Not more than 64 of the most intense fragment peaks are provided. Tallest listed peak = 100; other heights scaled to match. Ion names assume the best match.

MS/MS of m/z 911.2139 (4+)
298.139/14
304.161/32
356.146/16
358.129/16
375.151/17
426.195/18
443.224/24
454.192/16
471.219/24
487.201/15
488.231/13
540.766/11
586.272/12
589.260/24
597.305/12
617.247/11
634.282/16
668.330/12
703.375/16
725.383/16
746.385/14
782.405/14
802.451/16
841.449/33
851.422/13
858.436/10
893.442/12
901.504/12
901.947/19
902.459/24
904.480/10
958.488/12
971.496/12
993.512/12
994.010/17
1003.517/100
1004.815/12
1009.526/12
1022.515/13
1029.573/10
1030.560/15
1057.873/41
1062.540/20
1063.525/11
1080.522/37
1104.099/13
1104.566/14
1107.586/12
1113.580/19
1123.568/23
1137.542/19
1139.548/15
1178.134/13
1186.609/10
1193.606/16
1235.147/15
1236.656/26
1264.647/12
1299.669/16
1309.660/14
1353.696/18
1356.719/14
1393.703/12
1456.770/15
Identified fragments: 304.161 is y(2)+ +ER, 703.375 is y(6)+, 802.451 is y(7)+ +V, 901.504 is y(8)+ +V, 1029.573 is y(9)+ +Q, 1456.770 is y(13)+, 841.449 is y(15)++ +PQ, 1030.560 is y(18)++ +LKH, 1104.099 is y(19)++ +F, 1235.147 is y(21)++ +DF, 1299.669 is y(22)++ +E, 904.480 is y(23)+++ +L, 1003.517 is y(26)+++ +PAE, 1057.873 is y(27)+++ +Y, 358.129 is b(4)+, 471.219 is b(5)+ +I, 634.282 is b(6)+ +Y, 454.192 is b(5)-NH3+, 617.247 is b(6)-NH3+, 443.224 is a(5)+, 298.139 is internal PAE, 487.201 is internal ELED
Interpretation: GGENIYPAELEDFFLKHPQVQEAQVVGVKDER
Confidence: 90%
Other contenders: nothing close
Modified residues: none
Formula: C163H249N43O52
Monoisotopic mass: 3640.8162 Da
Error: +2.8 ppm
Matched intensity: 42%
Bond coverage: 15 of 31
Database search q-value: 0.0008
Species: Mus musculus

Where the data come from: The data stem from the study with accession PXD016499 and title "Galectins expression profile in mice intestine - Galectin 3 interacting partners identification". The sample analysed here came from Mus musculus. Experimental condition: strain: C57BL/6; material: jejunum enterocytes. Digested with trypsin. The method of fragmentation was HCD.